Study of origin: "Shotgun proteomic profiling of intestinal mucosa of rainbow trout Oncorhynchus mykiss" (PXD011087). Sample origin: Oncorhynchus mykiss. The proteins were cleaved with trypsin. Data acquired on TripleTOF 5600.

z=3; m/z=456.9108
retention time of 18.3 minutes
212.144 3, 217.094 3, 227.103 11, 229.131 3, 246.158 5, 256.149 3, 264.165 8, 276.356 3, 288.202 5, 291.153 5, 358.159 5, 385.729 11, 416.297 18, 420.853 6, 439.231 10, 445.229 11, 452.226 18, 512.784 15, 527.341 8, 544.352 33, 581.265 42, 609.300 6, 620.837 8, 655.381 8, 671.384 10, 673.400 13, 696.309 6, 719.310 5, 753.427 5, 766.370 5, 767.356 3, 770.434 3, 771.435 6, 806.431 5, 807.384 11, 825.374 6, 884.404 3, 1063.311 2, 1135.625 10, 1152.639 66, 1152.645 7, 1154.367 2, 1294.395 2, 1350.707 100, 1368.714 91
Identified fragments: 1368.714 p, 581.265 b5-H2O, 544.352 y4, 416.297 y3, 452.226 b4-H2O, 673.400 y5, 385.729 y6²⁺, 1135.625 y9-NH3, 264.165 y4-NH3²⁺, 655.381 y5-H2O, 1152.645 y9, 609.300 PREPE internal, 825.374 b7, 753.427 y6-NH3
Proposed peptide: ESPREPEQLRK
Confidence in the match: 0.99
Mods: none | Molecular formula: C57H97N19O20 | Precursor mass error: -3.8 ppm | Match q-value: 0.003